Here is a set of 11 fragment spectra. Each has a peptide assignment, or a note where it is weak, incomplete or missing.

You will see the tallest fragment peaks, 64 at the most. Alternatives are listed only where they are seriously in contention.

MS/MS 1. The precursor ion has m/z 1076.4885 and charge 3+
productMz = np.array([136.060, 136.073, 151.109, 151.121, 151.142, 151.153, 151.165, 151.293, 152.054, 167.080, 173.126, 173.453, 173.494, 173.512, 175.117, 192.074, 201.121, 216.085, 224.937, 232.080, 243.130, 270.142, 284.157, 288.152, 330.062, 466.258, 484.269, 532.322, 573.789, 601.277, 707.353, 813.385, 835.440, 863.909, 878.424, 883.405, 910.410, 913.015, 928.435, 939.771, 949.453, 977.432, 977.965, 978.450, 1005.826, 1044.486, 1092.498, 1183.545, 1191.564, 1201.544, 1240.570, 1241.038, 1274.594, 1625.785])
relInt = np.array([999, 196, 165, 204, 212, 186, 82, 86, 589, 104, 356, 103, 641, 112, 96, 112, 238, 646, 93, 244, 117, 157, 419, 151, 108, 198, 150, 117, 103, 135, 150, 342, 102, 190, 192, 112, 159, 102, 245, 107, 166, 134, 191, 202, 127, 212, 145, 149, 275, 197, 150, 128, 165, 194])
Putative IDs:
* TVSLT(ph)PS(ph)PTTQVETPDLVDHDNTSPLFR (good)
* TVS(ph)LTPS(ph)PTTQVETPDLVDHDNTSPLFR (speculative)
Localization is not certain.
Formula: C133H213N35O54P2
Precursor error: -1.1 ppm
Share of listed intensity explained: 36%
Taxon: Homo sapiens
Fragment annotation (top candidate): 173.126 a2; 175.117 y1; 201.121 b2; 270.142 b3-H2O; 288.152 b3; 484.269 b5-H3PO4; 532.322 y4; 601.277 y10++; 707.353 y12++; 813.385 y14++; 863.909 y15++; 928.435 y16++; 949.453 y8; 977.965 y17++; 978.450 y17++ isotope; 1092.498 y19++; 1183.545 y10-H2O; 1191.564 y21++; 1201.544 y10; 1274.594 b12-H3PO4; 1625.785 y14

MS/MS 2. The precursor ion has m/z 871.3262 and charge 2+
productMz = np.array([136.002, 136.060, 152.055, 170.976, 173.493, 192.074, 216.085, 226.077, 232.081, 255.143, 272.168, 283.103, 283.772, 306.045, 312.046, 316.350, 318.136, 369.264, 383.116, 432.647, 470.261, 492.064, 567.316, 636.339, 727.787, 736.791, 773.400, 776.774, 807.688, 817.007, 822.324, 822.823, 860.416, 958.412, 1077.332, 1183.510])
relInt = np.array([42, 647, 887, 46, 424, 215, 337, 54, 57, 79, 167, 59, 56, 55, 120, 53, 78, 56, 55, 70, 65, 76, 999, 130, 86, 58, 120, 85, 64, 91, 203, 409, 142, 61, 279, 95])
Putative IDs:
* GDQC(cam)C(cam)YSHS(ph)PPTPR (firm)
Formula: C67H101N22O27PS2
Precursor error: -0.4 ppm
Share of listed intensity explained: 38%
Taxon: Homo sapiens
Fragment annotation: 255.143 y2-NH3; 272.168 y2; 283.103 b3-H2O; 470.261 y4; 567.316 y5; 636.339 y6-H3PO4; 773.400 y7-H3PO4; 776.774 y12-NH3++; 822.324 parent-H3PO4++; 860.416 y8-H3PO4; 958.412 y8; 1077.332 b9-H3PO4; 1183.510 y10-H3PO4

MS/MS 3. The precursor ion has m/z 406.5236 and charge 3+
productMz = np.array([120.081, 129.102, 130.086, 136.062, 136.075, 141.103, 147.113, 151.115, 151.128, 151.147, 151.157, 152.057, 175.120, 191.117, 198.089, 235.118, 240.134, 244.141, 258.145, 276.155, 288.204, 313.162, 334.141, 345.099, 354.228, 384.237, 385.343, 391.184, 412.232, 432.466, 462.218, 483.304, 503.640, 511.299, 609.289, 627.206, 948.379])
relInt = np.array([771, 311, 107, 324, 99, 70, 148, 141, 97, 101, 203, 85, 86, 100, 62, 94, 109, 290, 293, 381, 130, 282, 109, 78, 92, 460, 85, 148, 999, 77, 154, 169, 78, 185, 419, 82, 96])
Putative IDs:
* RSS(ph)VVFADEK (good)
* RS(ph)SVVFADEK (speculative)
Localization is not certain.
Formula: C49H81N14O20P
Precursor error: +0.0 ppm
Share of listed intensity explained: 61%
Taxon: Homo sapiens
Fragment annotation (top candidate): 120.081 imm. F; 129.102 y1-H2O; 130.086 y1-NH3; 147.113 y1; 244.141 b2; 258.145 y2-H2O; 276.155 y2; 313.162 b3-H3PO4; 334.141 FAD internal; 391.184 y3; 412.232 b4-H3PO4; 462.218 y4; 511.299 b5-H3PO4; 609.289 parent++

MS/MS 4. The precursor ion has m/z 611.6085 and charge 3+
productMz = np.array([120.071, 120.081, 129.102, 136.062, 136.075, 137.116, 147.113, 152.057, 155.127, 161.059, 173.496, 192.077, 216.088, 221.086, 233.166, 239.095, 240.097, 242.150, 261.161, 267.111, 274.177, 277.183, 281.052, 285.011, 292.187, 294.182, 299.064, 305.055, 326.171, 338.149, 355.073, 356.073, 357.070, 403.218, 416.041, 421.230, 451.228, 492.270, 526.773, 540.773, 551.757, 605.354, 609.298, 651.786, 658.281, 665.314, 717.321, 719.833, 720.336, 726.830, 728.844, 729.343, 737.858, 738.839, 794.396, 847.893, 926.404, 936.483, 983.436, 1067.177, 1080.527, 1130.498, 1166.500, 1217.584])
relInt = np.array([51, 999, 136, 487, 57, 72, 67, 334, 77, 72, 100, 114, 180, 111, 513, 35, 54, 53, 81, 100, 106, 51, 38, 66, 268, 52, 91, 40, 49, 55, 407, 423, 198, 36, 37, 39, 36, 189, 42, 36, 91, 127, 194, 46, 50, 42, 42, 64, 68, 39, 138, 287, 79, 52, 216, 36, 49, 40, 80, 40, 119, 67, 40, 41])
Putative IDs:
* FLQEHGSDS(ph)FLAEHK(+8) (fair)
* FLQEHGS(ph)DSFLAEHK(+8) (speculative)
Localization is not certain.
Taxon: Homo sapiens
Fragment annotation (top candidate): 120.081 imm. F; 137.116 y1-H2O; 155.127 y1; 233.166 a2; 242.150 LQ internal; 261.161 b2; 267.111 EH internal; 274.177 y2-H2O; 292.187 y2; 338.149 AEH internal; 403.218 y3-H2O; 421.230 y3; 451.228 LAEH internal; 492.270 y4; 540.773 y10-H3PO4++; 605.354 y5; 609.298 y11-H3PO4++; 658.281 y11++; 737.858 y13-H3PO4++; 794.396 y14-H3PO4++; 936.483 y8-H3PO4; 983.436 b9-H3PO4; 1080.527 y10-H3PO4; 1130.498 b10-H3PO4; 1217.584 y11-H3PO4

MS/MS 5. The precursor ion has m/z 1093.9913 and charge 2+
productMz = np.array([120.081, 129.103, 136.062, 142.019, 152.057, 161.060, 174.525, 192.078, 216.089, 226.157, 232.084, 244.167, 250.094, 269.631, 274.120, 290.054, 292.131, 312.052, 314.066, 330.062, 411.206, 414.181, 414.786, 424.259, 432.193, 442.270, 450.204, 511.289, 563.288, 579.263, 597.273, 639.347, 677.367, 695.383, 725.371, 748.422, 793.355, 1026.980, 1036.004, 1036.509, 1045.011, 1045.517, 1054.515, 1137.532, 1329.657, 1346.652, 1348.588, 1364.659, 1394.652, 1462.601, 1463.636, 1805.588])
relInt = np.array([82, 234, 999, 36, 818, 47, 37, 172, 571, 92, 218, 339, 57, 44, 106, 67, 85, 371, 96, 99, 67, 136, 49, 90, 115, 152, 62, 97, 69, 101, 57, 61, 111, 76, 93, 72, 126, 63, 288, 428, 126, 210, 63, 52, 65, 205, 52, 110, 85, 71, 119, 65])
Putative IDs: not identified

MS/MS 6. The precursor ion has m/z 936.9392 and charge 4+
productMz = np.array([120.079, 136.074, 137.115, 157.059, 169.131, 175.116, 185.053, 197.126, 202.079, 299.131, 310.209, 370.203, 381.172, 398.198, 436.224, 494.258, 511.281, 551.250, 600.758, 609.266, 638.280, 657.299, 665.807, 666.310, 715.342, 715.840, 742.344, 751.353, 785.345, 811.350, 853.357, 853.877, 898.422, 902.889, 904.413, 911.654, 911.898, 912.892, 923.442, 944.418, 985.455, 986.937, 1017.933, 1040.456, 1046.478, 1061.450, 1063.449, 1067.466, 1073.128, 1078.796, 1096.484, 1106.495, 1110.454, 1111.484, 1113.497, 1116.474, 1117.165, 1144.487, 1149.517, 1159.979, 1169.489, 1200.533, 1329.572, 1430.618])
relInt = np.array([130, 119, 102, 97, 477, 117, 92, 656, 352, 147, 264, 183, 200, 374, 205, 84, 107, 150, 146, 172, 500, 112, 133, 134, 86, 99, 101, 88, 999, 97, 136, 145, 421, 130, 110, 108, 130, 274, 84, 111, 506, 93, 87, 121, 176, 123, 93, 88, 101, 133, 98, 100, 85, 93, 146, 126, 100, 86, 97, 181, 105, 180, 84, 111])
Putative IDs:
* SNPVIPISSSNHSARS(ph)PFEGAVTESQSLFSDNFR (speculative)
* SNPVIPIS(ph)SSNHSARSPFEGAVTESQSLFSDNFR (speculative)
* SNPVIPISS(ph)SNHSARSPFEGAVTESQSLFSDNFR (speculative)
* SNPVIPISSS(ph)NHSARSPFEGAVTESQSLFSDNFR (speculative)
Localization is not certain.
Fragment annotation (top candidate): 120.079 imm. F; 169.131 PV-CO internal; 175.116 y1; 185.053 b2-NH3; 197.126 PV internal; 202.079 b2; 299.131 b3; 310.209 PVI internal; 370.203 a4; 381.172 b4-NH3; 398.198 b4; 436.224 y3; 494.258 b5-NH3; 511.281 b5; 551.250 y4; 638.280 y5; 785.345 y6; 898.422 y7; 985.455 y8; 1046.478 y28+++; 1078.796 y29+++; 1096.484 y9-NH3; 1113.497 y9; 1116.474 y30+++; 1149.517 y31+++; 1200.533 y10; 1329.572 y11; 1430.618 y12

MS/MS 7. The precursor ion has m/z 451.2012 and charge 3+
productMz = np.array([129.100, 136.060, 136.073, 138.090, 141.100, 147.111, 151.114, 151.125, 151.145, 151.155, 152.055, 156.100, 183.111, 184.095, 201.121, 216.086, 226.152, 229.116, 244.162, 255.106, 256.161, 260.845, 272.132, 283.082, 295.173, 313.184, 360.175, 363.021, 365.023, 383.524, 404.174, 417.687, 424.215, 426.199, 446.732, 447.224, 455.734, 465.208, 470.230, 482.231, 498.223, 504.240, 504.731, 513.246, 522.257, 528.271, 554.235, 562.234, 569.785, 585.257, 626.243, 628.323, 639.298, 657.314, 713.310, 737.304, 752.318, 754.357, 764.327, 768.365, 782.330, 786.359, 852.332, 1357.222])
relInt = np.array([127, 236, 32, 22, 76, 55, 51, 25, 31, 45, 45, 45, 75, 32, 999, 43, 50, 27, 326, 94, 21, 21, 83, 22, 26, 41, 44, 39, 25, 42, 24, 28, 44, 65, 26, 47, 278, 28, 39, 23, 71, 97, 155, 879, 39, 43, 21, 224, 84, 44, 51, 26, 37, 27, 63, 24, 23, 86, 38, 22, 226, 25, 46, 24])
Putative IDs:
* DLDRPESQS(ph)PK (good)
* DLDRPES(ph)QSPK (speculative)
Localization is not certain.
Formula: C52H87N16O24P
Precursor error: +0.1 ppm
Share of listed intensity explained: 65%
Taxon: Homo sapiens
Fragment annotation (top candidate): 129.100 y1-H2O; 147.111 y1; 201.121 a2; 226.152 y2-H2O; 229.116 b2; 244.162 y2; 272.132 DR internal; 313.184 y3-H3PO4; 455.734 y8-H3PO4++; 470.230 RPES internal; 482.231 b4-H2O; 498.223 DRPE internal; 504.731 y8++; 513.246 y9-H3PO4++; 528.271 y5-H3PO4; 554.235 b10-H3PO4++; 562.234 y9++; 569.785 y10-H3PO4++; 626.243 y5; 657.314 y6-H3PO4; 754.357 y7-H3PO4; 852.332 y7

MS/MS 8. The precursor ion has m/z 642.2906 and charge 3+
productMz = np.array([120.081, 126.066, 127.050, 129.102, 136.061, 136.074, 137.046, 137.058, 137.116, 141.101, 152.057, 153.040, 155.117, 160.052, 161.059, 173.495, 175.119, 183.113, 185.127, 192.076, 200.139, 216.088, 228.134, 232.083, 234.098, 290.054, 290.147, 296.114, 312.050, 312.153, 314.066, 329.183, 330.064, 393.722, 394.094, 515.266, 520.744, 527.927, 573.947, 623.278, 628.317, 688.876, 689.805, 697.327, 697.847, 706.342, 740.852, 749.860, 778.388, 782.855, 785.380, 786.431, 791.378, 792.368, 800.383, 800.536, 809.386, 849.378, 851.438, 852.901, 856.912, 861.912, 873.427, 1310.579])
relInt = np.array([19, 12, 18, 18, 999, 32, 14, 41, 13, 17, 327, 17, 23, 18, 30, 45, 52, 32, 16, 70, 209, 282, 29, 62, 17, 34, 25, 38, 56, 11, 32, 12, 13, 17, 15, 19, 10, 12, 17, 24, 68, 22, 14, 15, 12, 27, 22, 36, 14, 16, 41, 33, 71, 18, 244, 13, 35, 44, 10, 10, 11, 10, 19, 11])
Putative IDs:
* NITSSS(ph)PERHIFGEDR (fair)
* NITSS(ph)SPERHIFGEDR (speculative)
Localization is not certain.
Taxon: Homo sapiens
Fragment annotation (top candidate): 120.081 imm. F; 175.119 y1; 200.139 a2; 228.134 b2; 290.147 y2; 329.183 b3; 515.266 y8++; 623.278 y5; 628.317 y10++; 706.342 y12-H3PO4++; 749.860 y13-H3PO4++; 800.383 y14-H3PO4++; 849.378 y14++; 856.912 y15-H3PO4++; 873.427 y7

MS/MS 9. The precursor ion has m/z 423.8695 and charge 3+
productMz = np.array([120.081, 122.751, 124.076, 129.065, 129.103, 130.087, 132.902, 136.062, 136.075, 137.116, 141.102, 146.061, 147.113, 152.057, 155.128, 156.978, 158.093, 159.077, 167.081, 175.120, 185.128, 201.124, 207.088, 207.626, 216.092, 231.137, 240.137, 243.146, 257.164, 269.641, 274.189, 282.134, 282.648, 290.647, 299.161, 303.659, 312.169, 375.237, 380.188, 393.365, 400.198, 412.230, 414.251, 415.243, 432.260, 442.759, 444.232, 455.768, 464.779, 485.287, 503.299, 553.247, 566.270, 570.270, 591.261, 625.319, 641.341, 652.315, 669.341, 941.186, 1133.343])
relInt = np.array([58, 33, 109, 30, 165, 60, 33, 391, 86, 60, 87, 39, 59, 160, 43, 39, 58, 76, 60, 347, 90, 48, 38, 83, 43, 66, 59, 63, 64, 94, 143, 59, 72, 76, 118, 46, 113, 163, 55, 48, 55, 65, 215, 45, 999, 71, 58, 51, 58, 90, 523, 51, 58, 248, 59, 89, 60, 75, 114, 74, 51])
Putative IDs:
* NERTS(ph)VAGTVR (fair)
* NERT(ph)SVAGTVR (speculative)
Localization is not certain.
Taxon: Homo sapiens
Fragment annotation (top candidate): 129.065 AG internal; 158.093 y1-NH3; 159.077 GT internal; 175.120 y1; 201.124 TV internal; 207.626 y4-H2O++; 243.146 y5-H2O++; 257.164 y2-NH3; 274.189 y2; 375.237 y3; 400.198 b3; 414.251 y4-H2O; 432.260 y4; 464.779 y9-H3PO4++; 485.287 y5-H2O; 503.299 y5; 570.270 b5-H3PO4; 669.341 b6-H3PO4

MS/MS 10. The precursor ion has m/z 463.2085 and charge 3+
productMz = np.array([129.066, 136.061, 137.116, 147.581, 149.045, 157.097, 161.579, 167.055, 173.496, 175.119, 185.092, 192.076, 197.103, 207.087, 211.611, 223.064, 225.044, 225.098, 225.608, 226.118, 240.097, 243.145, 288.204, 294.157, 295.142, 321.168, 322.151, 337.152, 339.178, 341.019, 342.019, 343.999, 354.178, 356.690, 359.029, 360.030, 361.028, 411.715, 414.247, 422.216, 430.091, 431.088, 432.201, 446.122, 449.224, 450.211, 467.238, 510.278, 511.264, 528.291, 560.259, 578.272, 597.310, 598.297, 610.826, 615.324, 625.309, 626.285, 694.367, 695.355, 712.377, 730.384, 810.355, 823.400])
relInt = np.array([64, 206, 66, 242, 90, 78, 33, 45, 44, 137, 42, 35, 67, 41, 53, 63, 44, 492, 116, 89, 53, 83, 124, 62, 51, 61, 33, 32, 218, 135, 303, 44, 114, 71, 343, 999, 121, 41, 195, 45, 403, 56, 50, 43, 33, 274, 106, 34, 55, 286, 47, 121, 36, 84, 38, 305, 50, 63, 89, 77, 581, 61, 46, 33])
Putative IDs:
* HSPQQPSNGS(ph)LR (firm)
Formula: C53H87N20O22P
Precursor error: -0.3 ppm
Share of listed intensity explained: 40%
Taxon: Homo sapiens
Fragment annotation: 161.579 b3++; 175.119 y1; 197.103 a2; 207.087 b2-H2O; 225.098 b2; 225.608 b4++; 288.204 y2; 294.157 a3; 322.151 b3; 354.178 PQQ internal; 356.690 y7-H3PO4++; 414.247 y4-H3PO4; 422.216 a4; 432.201 b4-H2O; 450.211 b4; 528.291 y5-H3PO4; 560.259 b5-H2O; 578.272 b5; 615.324 y6-H3PO4; 712.377 y7-H3PO4; 810.355 y7

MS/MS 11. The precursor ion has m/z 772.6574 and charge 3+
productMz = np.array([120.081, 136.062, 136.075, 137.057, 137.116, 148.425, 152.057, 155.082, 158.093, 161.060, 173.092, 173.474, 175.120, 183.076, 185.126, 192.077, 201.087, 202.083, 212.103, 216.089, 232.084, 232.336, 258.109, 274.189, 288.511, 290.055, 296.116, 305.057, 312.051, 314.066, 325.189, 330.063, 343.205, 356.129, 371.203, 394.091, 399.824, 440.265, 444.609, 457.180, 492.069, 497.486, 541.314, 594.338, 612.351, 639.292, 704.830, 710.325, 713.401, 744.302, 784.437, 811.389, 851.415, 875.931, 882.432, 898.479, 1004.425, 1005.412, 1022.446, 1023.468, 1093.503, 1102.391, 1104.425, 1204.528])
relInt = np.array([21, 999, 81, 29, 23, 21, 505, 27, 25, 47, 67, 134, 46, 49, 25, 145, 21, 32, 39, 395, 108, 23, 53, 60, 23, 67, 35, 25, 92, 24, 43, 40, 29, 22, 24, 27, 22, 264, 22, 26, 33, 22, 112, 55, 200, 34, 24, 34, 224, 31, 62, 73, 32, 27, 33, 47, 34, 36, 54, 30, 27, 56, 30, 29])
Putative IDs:
* EAGLS(ph)QSHDDLSNATATPS(ph)VR (fair)
* EAGLSQS(ph)HDDLSNATATPS(ph)VR (speculative)
Localization is not certain.
Taxon: Homo sapiens
Fragment annotation (top candidate): 158.093 y1-NH3; 173.092 a2; 175.120 y1; 183.076 b2-H2O; 201.087 b2; 258.109 b3; 274.189 y2; 343.205 y3-H3PO4; 371.203 b4; 440.265 y4-H3PO4; 541.314 y5-H3PO4; 612.351 y6-H3PO4; 639.292 y5; 710.325 y6; 713.401 y7-H3PO4; 744.302 b14-H2O++; 784.437 y8-H3PO4; 811.389 y7; 882.432 y8; 898.479 y9-H3PO4; 1102.391 b10-H2O

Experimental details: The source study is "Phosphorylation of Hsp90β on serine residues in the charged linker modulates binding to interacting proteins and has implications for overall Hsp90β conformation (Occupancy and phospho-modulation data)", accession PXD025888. The sample was taken from Homo sapiens. Instrument = Orbitrap Fusion.